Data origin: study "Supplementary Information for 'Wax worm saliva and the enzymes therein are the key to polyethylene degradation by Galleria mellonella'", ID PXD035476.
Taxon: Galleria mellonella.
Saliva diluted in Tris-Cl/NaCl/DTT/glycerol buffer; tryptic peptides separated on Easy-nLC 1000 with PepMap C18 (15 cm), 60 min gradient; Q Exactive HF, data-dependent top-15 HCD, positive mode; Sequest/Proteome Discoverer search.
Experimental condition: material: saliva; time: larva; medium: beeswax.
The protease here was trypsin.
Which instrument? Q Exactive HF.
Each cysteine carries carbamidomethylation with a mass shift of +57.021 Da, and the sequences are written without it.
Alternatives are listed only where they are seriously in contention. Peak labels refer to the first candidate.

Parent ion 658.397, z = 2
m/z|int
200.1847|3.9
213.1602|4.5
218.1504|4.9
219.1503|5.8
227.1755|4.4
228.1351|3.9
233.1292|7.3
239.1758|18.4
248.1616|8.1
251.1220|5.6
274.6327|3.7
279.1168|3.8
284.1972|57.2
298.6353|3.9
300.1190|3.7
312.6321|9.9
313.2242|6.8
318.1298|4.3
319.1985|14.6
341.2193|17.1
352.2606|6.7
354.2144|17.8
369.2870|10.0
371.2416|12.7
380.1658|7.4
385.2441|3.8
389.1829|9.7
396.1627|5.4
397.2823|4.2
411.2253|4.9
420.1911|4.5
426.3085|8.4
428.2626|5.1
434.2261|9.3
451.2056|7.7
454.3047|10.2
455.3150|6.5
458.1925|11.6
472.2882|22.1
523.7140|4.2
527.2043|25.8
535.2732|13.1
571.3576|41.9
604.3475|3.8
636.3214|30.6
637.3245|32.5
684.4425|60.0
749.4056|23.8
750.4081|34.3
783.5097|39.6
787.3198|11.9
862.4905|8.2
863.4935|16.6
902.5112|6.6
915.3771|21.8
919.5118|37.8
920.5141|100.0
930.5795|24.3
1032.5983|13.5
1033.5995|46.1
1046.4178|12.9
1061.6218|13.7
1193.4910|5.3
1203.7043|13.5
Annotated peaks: y2 (218.1504), y3 (319.1985), y4 (434.2261), y5 (535.2732), y6 (636.3214), y7 (749.4056), y8 (862.4905), y9 (919.5118), y10 (1032.5983), b3 (284.1972), b4 (397.2823), b5 (454.3047), a4 (369.2870), a5 (426.3085), TTD-H2O internal (300.1190), TTD internal (318.1298), GIIG internal (341.2193), GLIT internal (385.2441)
Match: IGIIGLITTDTAK
ID confidence: very strong
Molecular formula: C59H106N14O19
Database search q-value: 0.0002